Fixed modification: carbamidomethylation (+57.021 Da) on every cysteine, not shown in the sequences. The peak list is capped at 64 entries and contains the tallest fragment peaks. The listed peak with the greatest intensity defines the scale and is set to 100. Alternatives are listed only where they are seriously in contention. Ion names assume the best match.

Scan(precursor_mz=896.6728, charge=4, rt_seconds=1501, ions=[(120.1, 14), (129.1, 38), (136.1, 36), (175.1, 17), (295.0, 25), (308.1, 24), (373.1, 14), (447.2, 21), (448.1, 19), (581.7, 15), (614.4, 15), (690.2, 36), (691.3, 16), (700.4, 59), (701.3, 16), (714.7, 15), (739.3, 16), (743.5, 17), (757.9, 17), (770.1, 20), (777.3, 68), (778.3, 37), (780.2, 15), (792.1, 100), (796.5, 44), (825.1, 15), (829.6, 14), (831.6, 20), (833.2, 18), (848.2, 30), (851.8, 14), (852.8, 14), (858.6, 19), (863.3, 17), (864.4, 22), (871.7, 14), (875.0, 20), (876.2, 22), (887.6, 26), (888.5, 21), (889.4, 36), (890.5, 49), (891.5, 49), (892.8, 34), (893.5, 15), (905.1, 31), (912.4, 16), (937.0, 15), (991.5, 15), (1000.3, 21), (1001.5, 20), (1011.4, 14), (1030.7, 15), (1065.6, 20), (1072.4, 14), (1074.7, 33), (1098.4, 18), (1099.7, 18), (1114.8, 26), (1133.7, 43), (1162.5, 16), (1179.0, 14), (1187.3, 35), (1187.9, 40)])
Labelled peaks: 120.1 imm. F, 129.1 y1-H2O, 136.1 imm. Y, 614.4 b5, 757.9 b18^3, 792.1 y19^3, 796.5 b19^3, 829.6 y20^3, 858.6 y21^3, 871.7 y14^2, 891.5 b22^3, 912.4 y7, 1000.3 y16^2, 1011.4 b8, 1098.4 b9, 1114.8 y27^3, 1187.3 y19^2
Possible peptides:
#1 KNEELSFYSLPEFEEWKNDTANHHTYNIK (prob. 99%)
Formula: C162H231N41O52; Precursor mass error: -2.0 ppm; Backbone bonds with an ion: 10 of 28; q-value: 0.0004; From protein: DNA topoisomerase 2 (Top2, P15348); Residues: 563-591; Order taken from the database: K1-N2, E3-L5, S6-Y8, P11-F13, W16-N18, T20-N22, H23-K29

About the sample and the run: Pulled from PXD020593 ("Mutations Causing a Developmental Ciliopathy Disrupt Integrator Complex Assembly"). The study's record names Drosophila melanogaster and Homo sapiens. Sample details: strain: S2. The protein sample was treated with trypsin for digestion. Mass spectrometer: Orbitrap Fusion. The fragment scans are low resolution (about ±0.5 m/z).